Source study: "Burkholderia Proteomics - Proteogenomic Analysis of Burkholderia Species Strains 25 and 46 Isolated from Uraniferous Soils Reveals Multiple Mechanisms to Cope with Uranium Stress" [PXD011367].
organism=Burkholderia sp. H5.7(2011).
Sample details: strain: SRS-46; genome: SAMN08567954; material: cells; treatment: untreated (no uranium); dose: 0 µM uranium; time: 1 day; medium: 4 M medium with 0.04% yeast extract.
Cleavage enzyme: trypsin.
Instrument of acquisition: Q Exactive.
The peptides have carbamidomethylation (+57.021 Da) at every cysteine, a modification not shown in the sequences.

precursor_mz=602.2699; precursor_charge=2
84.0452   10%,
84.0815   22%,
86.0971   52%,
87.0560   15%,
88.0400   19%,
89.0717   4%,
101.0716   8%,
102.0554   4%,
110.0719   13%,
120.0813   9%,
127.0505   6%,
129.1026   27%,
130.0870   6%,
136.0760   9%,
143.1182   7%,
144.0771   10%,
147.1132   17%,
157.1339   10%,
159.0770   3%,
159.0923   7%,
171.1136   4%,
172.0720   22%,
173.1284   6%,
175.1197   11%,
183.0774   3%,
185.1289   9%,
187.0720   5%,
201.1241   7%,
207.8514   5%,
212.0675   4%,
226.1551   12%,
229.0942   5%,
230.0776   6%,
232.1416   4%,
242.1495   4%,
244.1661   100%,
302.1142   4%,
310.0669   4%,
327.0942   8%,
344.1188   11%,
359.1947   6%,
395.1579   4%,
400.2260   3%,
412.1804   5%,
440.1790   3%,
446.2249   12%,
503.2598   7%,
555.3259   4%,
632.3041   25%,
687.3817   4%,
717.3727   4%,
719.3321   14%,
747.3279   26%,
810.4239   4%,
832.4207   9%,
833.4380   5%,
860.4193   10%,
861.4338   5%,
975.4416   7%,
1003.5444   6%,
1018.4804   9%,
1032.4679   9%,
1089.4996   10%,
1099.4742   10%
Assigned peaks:
84.08	imm K-NH3
86.10	imm L/I
87.06	a(1)
88.04	imm D
129.10	y(1)-H2O
130.09	y(1)-NH3
144.08	a(2)
147.11	y(1)
159.09	imm W
172.07	b(2)
212.07	b(3)-NH3
226.16	y(2)-H2O
229.09	b(3)
230.08	internal GGD
244.17	y(2)
302.11	internal DW
327.09	b(4)-NH3
344.12	b(4)
359.19	y(3)
440.18	b(5)-NH3
446.22	y(4)
632.30	y(5)
747.33	y(6)
860.42	y(7)
975.44	y(8)
1032.47	y(9)
1089.50	y(10)
Hits:
1. NGGDLDWSDPK 0.99
Chemical formula: C51H74N14O20
Theoretical neutral mass: 1202.5204 Da
Mass error: +4.0 ppm
Intensity explained: 66%
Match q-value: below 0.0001
Measured neutral mass: 1202.525 Da